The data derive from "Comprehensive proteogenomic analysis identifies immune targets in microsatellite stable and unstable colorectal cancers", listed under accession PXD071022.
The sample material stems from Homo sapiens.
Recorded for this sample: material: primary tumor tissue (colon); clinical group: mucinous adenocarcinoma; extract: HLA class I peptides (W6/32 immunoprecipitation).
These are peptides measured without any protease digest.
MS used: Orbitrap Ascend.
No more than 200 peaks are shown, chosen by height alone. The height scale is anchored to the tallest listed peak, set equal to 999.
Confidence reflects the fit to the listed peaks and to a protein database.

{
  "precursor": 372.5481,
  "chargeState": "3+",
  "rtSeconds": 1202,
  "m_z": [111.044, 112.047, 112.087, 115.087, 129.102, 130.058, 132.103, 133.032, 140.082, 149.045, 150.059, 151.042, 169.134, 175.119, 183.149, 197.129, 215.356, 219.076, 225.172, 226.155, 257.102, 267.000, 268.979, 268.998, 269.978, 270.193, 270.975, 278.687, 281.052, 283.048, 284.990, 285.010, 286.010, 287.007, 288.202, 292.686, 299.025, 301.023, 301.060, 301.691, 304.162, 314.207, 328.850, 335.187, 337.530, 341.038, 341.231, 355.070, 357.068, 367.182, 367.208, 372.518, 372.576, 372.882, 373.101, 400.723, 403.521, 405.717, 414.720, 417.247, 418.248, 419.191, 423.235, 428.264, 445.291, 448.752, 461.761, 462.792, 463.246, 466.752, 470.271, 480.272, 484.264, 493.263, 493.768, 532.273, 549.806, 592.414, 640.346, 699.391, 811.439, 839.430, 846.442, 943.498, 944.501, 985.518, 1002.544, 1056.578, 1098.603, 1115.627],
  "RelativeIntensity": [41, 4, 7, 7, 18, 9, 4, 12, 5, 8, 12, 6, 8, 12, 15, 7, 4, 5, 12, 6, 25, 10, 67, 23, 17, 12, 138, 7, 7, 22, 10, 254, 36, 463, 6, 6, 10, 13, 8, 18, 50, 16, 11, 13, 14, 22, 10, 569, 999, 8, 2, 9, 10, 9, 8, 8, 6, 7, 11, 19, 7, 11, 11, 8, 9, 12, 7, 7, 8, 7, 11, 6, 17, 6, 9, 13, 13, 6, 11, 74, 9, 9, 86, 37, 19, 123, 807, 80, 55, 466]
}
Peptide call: not identified
Neutral mass: 1114.622 Da